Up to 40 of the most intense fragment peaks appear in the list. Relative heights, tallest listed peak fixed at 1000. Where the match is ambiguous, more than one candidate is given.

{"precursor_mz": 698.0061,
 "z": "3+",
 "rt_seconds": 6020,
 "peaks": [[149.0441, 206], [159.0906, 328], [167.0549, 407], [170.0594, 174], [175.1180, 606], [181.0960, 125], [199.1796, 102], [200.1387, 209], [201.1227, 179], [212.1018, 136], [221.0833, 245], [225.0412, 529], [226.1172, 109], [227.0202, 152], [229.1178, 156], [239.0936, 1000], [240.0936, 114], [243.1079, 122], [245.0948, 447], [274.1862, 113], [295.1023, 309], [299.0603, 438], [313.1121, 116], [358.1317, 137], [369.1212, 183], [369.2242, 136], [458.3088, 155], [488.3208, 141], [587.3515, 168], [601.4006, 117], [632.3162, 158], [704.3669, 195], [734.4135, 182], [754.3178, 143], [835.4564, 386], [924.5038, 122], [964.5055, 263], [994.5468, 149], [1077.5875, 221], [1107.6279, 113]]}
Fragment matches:
175.12 y1
274.19 y2
458.31 y4
587.35 y5
734.41 y6
835.46 y7
964.51 y8
1077.59 y9
754.32 b6-NH3
358.13 int NDQ
159.09 imm(W)
Peptide: WNNDQLPM[Oxidation]IETFEALVR (prob. 99%)
Molecular formula: C93H142N24O29S | Calculated monoisotopic mass: 2091.0095 Da | Explained intensity: 29% | Bond coverage: 8 of 16 | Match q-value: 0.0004 | Organism: Nitrospira moscoviensis | Neutral mass: 2090.996 Da

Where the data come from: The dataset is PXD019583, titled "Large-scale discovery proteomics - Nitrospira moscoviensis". Organism: Nitrospira moscoviensis. Recorded for this sample: run type: fraction series; strain: M-1; genome: NZ_CP011801.1; material: cells; medium: NOB mineral salts medium with nitrite; setting: membrane bioreactor, steady state; extract: soluble protein fraction, high pH reversed-phase fractionated; fraction: high pH fraction 7. The proteins underwent trypsin digestion. Mass spectrometer used: Q Exactive.